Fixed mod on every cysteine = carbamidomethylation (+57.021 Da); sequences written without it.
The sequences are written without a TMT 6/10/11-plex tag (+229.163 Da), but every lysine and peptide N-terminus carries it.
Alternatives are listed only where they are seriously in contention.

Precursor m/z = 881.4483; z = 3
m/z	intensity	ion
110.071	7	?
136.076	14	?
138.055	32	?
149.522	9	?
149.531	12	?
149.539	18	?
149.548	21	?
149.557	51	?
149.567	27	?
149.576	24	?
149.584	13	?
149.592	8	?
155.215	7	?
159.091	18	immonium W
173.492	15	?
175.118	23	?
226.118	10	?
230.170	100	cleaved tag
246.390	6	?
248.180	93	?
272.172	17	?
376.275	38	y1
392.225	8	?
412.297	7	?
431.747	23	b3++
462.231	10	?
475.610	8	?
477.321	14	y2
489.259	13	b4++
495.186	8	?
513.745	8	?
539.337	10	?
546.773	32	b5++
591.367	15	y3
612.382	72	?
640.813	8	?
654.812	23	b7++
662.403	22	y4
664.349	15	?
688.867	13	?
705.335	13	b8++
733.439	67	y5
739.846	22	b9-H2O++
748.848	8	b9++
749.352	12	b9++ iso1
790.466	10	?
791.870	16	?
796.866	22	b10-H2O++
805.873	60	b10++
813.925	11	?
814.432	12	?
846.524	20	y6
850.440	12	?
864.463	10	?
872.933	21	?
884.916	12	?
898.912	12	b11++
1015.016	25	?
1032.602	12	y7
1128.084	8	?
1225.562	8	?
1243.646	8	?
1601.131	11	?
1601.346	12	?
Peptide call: KCDDDSETSNWIAANTK [very strong]
Modified residues: only the fixed ones | Chemical formula: C103[13C]12H183N26[15N]3O39S | Cleavages seen: 13 of 16 | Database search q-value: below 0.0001 | Precursor neutral mass: 2641.323 Da

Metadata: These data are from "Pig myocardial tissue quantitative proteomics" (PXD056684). Sample from Sus scrofa domesticus. The peptides come from proteins digested with trypsin. Instrument used: Orbitrap Fusion. Fragmentation used: HCD.